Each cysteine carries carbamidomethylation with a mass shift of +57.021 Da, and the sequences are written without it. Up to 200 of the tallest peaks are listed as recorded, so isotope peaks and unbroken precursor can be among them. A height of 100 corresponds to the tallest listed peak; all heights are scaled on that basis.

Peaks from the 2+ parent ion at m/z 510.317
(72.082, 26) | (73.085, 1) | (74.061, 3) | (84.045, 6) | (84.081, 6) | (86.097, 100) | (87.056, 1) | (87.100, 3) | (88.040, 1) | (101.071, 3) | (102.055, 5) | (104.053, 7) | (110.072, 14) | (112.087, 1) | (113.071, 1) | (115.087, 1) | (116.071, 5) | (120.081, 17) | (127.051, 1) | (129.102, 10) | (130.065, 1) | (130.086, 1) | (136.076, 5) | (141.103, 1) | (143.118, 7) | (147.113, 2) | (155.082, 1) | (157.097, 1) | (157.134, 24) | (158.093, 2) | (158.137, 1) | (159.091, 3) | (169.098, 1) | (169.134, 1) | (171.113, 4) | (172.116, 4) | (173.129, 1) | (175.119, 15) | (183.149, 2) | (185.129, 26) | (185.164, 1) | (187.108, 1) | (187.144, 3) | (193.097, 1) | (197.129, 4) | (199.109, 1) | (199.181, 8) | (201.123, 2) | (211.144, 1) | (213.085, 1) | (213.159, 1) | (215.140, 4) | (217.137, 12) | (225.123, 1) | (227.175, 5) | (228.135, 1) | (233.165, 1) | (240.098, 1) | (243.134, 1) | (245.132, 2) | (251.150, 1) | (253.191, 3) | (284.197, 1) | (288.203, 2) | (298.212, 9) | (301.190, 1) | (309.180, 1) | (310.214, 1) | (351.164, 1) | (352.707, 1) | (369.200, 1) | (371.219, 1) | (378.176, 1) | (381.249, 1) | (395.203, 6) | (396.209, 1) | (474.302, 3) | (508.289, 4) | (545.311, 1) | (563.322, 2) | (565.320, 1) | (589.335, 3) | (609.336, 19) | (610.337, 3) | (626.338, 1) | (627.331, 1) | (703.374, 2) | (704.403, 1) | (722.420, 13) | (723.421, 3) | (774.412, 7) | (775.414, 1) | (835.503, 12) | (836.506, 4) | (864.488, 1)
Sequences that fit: {"ALLLTLGYR": "99%"}
Elemental formula: C48H82N12O12 | Calculated mass: 1018.6175 Da | Explained intensity: 61% | Cleavages seen: 6 of 8 | From protein: DUF4230 domain-containing protein (MXAN_6327, Q1CYS1) | Species: Myxococcus xanthus | Residues the ladder does not order: A1-L2, G7-Y8
Ion assignments:
ion	m/z
immonium L/I	86.10
b(2)	185.13
a(2)	157.13
y(5)	609.34
y(1)	175.12
y(6)	722.42
y(7)	835.50
b(3)	298.21
internal-LL-CO	199.18
internal-LG-CO	143.12
y(3)	395.20
internal-LL	227.18
immonium Y	136.08
y(4)	508.29
internal-LG	171.11
internal-LT	215.14
internal-LT-H2O	197.13
y(7) iso1	836.51
immonium T	74.06
y(5) iso1	610.34
y(6) iso1	723.42
immonium L/I iso1	87.10
internal-LT-CO	187.14
y(1)-NH3	158.09
immonium R-NH3	112.09
y(6)-H2O^2+	352.71
a(2) iso1	158.14
y(6)-H2O	704.40
y(3) iso1	396.21
y(3)-NH3	378.18

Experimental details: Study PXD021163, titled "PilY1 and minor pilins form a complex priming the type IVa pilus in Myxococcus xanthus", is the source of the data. Sample from Myxococcus xanthus DK 1622. Protein digestion was performed with trypsin. Instrument for these spectra: Q Exactive.